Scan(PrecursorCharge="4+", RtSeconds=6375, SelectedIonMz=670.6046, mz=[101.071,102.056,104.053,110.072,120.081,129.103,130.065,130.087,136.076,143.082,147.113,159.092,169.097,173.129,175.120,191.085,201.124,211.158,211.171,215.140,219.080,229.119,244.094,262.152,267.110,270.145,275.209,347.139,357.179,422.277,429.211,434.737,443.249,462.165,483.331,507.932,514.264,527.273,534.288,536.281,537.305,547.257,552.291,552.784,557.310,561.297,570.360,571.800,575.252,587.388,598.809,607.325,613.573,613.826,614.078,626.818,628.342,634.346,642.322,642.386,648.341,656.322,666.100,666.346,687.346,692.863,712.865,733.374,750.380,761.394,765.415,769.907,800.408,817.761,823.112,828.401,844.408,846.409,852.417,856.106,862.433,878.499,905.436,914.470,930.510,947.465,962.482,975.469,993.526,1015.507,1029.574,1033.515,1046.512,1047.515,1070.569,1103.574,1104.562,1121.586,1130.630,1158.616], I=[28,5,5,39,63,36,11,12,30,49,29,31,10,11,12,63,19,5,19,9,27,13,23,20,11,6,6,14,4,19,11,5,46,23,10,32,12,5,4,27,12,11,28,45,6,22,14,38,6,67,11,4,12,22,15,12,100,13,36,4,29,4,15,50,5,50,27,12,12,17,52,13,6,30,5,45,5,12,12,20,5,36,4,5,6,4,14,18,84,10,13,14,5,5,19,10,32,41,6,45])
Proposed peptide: LDSYLRAPLEHELAGEPQLRESR
Match confidence: 0.99
Modified residues: none
Theoretical neutral mass: 2678.3776 Da
Mass error: +4.3 ppm
Share of listed intensity explained: 37%
Protein match: Chloride intracellular channel protein 3 (CLIC3, O95833)
Protein positions: 138-160
Species: Homo sapiens
Observed mass: 2678.389 Da
Residues whose order the peaks leave open: S3-L9, G15-E16, P17-E21
Labelled peaks:
m/z 101.07: imm(Q)
m/z 102.06: imm(E)
m/z 110.07: imm(H)
m/z 136.08: imm(Y)
m/z 175.12: y(1)
m/z 201.12: a(2)
m/z 229.12: b(2)
m/z 262.15: y(2)
m/z 434.74: y(7)-NH3^2
m/z 443.25: y(7)^2
m/z 507.93: y(13)^3
m/z 527.27: y(9)-H2O^2
m/z 536.28: y(9)^2
m/z 571.80: y(10)^2
m/z 613.57: y(21)^4
m/z 613.83: y(21)^4 13C
m/z 614.08: y(21)^4 13C2
m/z 628.34: y(11)^2
m/z 648.34: b(11)^2
m/z 666.10: p-H2O^4
m/z 666.35: p-NH3^4
m/z 692.86: y(12)^2
m/z 712.87: b(12)^2
m/z 761.39: y(13)^2
m/z 817.76: y(21)^3
m/z 856.11: y(22)^3
m/z 1029.57: b(9)
m/z 1130.63: a(10)
m/z 1158.62: b(10)
Likely co-fragmented peptide: SMQDLVEDFKK/2 at m/z 670.33, with y(1) 147.11, b(2) 219.08, y(2) 275.21, b(3) 347.14, y(3) 422.28, b(4) 462.17, y(4) 537.31, b(5) 575.25, y(6) 765.42, y(7) 878.50, y(8) 993.53, y(9) 1121.59

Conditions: The sample under study is from Homo sapiens. Sample details: material: stimulated saliva; extract: LysC and trypsin digest; method: nano-LC C18 reversed phase, Q Exactive HF, top12 DDA HCD. The digesting enzyme was trypsin. Fragmentation was carried out by HCD.